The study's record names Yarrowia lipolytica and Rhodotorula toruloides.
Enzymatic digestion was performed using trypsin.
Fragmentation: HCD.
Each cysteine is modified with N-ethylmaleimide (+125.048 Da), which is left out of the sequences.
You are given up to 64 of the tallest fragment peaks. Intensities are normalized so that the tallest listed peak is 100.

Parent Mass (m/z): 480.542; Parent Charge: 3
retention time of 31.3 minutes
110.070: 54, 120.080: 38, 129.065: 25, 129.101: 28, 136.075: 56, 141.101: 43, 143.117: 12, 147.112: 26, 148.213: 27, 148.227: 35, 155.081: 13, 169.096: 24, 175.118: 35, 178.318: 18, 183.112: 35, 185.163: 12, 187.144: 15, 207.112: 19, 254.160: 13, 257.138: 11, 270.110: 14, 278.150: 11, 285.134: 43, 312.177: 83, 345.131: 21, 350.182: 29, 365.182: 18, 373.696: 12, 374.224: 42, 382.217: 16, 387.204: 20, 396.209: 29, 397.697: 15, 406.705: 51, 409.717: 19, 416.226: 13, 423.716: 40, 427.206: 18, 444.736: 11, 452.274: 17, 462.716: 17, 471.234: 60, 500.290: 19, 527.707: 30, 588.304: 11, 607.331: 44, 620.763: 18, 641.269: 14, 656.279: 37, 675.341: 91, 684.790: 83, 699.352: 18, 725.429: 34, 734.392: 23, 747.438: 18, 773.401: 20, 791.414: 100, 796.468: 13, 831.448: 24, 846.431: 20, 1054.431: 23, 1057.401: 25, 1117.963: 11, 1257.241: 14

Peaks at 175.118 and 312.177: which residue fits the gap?
Gap 137.059: histidine (H), residue mass 137.059.

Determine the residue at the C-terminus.
Arginine (R)

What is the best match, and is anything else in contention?
AGASVHCFDDHR (0.99)

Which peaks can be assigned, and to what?
110.070 immonium H, 120.080 immonium F, 129.065 b2, 175.118 y1, 312.177 y2, 427.206 y3, 527.707 y7++, 620.763 y9++, 656.279 y10++, 684.790 y11++, 1054.431 y7

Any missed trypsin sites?
No missed cleavages.

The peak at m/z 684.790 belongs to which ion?
Ion y11++ is the peak at m/z 684.790: the last 11 residues (GASVHCFDDHR), charge 2+.

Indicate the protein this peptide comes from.
Pentafunctional AROM polypeptide (RHTO0S_08e04588g, A0A061B2K6, Rhodotorula toruloides), residues 816 to 827 (not unique: other genes encoding it, 1).

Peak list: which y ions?
y1, y2, y3, y7, y9, y10 and y11.